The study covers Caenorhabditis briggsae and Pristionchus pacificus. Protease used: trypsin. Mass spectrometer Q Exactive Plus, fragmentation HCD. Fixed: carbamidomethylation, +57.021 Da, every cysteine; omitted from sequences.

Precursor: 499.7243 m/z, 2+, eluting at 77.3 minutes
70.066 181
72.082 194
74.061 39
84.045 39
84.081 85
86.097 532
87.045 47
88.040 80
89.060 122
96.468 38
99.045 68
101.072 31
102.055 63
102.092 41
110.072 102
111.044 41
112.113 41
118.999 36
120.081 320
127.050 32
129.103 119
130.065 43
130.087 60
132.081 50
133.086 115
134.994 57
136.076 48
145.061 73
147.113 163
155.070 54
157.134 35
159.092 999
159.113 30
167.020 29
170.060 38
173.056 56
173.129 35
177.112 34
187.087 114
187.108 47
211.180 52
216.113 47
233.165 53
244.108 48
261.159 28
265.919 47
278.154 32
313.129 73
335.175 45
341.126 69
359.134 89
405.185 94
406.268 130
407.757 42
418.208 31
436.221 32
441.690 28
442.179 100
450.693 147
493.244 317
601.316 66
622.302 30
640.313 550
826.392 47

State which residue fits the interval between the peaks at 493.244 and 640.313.
Here the gap is 147.069, a match for phenylalanine (F) with its residue mass of 147.068.

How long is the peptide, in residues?
Number of residues: 9.

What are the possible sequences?
DGWFGTGMK (confidence 99%)

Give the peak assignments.
y1: 147.113
y2: 278.154
y3: 335.175
y4: 436.221
y5: 493.244
y6: 640.313
y7: 826.392
b2: 173.056
b3: 359.134
y1-H2O: 129.103
y1-NH3: 130.087
y4-H2O: 418.208
y6-H2O: 622.302
y7-NH3++: 405.185
b3-H2O: 341.126
a1: 88.040
a2: 145.061
GW-CO internal: 216.113
GW internal: 244.108
imm T: 74.061
imm K-NH3: 84.081
imm F: 120.081
imm W: 159.092